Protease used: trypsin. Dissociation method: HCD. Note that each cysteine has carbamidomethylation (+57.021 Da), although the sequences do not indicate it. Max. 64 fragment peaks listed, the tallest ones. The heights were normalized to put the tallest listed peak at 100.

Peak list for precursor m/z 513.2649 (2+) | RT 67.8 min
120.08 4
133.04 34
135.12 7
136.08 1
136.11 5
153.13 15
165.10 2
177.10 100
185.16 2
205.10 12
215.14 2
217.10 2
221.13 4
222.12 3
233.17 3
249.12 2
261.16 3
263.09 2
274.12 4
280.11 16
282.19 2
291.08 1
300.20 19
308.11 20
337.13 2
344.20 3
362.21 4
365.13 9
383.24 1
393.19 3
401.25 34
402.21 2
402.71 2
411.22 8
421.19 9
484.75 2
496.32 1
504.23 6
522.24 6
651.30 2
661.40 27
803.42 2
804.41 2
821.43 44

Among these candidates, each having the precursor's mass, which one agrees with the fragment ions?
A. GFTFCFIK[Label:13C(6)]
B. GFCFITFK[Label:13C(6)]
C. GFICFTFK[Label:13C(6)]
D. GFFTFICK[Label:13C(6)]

Choose B, GFCFITFK[Label:13C(6)].

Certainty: 0.99
Fragment matches: 120.08 [Imm-F]; 133.04 [Imm-C(cam)]; 135.12 [y1-H2O]; 136.11 [y1-NH3]; 153.13 [y1]; 177.10 [a2]; 205.10 [b2]; 215.14 [internal-IT]; 221.13 [internal-TF-CO]; 233.17 [internal-FI-CO]; 249.12 [internal-TF]; 261.16 [internal-FI]; 280.11 [internal-FC-CO]; 282.19 [y2-H2O]; 300.20 [y2]; 308.11 [internal-FC]; 337.13 [a3]; 344.20 [internal-FIT-H2O]; 362.21 [internal-FIT]; 365.13 [b3]; 383.24 [y3-H2O]; 401.25 [y3]; 402.21 [y6-H2O^2+]; 402.71 [y6-NH3^2+]; 411.22 [y6^2+]; 421.19 [internal-CFI]; 484.75 [y7^2+]; 496.32 [y4-H2O]; 522.24 [internal-CFIT]; 661.40 [y5]; 803.42 [y6-H2O]; 804.41 [y6-NH3]; 821.43 [y6]